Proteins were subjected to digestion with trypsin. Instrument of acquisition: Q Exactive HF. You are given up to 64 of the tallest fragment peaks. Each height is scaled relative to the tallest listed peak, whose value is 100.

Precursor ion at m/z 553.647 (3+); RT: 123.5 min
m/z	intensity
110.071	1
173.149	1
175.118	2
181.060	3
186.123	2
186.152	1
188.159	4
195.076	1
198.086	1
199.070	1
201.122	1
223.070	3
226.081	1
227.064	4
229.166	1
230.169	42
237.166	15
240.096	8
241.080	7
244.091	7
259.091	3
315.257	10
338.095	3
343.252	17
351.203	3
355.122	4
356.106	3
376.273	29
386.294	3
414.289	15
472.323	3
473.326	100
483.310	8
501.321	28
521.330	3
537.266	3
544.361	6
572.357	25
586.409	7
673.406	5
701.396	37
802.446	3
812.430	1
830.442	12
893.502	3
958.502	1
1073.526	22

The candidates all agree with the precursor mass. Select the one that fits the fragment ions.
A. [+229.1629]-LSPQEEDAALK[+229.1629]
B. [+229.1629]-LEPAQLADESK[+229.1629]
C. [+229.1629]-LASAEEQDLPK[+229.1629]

It is C, [+229.1629]-LASAEEQDLPK[+229.1629].

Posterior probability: 99%
Marked peaks:
tag ion 230.169
y2^2 237.166
int(EE-H2O) 241.080
int(QD) 244.091
int(EE) 259.091
a1 315.257
b1 343.252
y1 376.273
a2 386.294
b2 414.289
y2 473.326
b3-H2O 483.310
b3 501.321
a4 544.361
b4 572.357
y3 586.409
a5 673.406
b5 701.396
a6 802.446
b6-H2O 812.430
b6 830.442
b7 958.502
b8 1073.526